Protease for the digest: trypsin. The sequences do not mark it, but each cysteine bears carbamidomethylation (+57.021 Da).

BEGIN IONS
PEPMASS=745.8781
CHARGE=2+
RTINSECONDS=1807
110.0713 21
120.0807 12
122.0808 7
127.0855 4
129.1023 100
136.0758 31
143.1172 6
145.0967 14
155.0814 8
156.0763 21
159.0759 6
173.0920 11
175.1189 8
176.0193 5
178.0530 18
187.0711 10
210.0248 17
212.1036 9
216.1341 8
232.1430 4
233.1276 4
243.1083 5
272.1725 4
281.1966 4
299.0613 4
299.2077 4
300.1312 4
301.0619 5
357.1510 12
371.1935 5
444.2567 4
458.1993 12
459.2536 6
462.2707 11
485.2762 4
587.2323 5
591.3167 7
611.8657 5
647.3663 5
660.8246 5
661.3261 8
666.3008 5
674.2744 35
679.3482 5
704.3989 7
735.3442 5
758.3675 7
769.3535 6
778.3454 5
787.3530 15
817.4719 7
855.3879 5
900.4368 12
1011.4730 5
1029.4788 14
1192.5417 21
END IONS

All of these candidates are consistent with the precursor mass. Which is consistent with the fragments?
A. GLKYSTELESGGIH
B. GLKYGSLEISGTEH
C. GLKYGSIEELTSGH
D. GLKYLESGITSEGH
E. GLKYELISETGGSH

GLKYELISETGGSH, candidate E. Matched ions (b and y): 6 for A, 6 for B, 7 for C, 8 for D and 17 for E.

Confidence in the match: 99%
Marked peaks:
110.0713: immonium H
136.0758: immonium Y
143.1172: a2
156.0763: y1
159.0759: TG internal
243.1083: y2
281.1966: b3-H2O
299.2077: b3
300.1312: y3
357.1510: y4
444.2567: b4-H2O
458.1993: y5
462.2707: b4
587.2323: y6
591.3167: b5
660.8246: y12++
661.3261: y12++ isotope
674.2744: y7
704.3989: b6
769.3535: y8-H2O
787.3530: y8
817.4719: b7
900.4368: y9
1011.4730: y10-H2O
1029.4788: y10
1192.5417: y11